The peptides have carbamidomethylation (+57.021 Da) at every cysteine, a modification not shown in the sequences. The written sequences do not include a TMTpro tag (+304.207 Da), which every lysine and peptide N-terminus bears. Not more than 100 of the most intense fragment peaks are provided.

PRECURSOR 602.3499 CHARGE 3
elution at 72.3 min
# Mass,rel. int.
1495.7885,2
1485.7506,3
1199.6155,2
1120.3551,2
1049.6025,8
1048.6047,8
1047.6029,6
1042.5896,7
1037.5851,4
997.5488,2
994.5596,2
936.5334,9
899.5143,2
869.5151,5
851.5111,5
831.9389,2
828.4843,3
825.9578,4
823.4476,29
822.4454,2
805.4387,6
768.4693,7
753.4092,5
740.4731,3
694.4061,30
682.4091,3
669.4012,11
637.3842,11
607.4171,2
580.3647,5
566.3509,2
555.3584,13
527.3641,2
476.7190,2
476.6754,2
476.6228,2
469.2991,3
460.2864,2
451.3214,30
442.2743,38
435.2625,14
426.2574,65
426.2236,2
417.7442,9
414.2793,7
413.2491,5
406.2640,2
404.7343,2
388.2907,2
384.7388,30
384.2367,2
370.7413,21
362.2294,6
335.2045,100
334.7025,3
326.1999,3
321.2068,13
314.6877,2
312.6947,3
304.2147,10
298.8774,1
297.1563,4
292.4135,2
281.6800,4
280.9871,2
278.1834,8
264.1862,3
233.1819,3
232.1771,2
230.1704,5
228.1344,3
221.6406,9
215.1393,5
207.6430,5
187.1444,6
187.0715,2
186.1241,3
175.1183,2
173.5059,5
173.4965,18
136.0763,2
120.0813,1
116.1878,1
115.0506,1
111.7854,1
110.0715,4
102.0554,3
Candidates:
- HINVTIEGGEK (0.99)
Molecular formula: C67[13C]14H135N17[15N]4O24 | Calculated mass: 1804.0340 Da | Bonds covered: 10 of 10 | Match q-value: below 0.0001 | Species: Mus musculus
Fragment ions: E immonium = 102.0554 | H immonium = 110.0715 | internal GG = 115.0506 | internal EG = 187.0715 | internal TI-CO = 187.1444 | internal TI = 215.1393 | b1^2 = 221.6406 | internal IN = 228.1344 | b2^2 = 278.1834 | y2-H2O^2 = 281.6800 | b3-H2O^2 = 326.1999 | b3^2 = 335.2045 | b4^2 = 384.7388 | a1 = 414.2793 | b5-H2O^2 = 426.2574 | b5^2 = 435.2625 | b1 = 442.2743 | y1 = 451.3214 | a2 = 527.3641 | b2 = 555.3584 | y2 = 580.3647 | y3 = 637.3842 | b3 = 669.4012 | y4 = 694.4061 | a4 = 740.4731 | b4 = 768.4693 | y5-H2O = 805.4387 | y5 = 823.4476 | b5-H2O = 851.5111 | b5 = 869.5151 | y6 = 936.5334 | y7 = 1037.5851

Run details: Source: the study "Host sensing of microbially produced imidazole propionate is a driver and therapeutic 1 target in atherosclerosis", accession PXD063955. Sample origin: Mus musculus. The digesting enzyme was trypsin. Fragmentation was carried out by HCD, with Orbitrap Fusion as the instrument.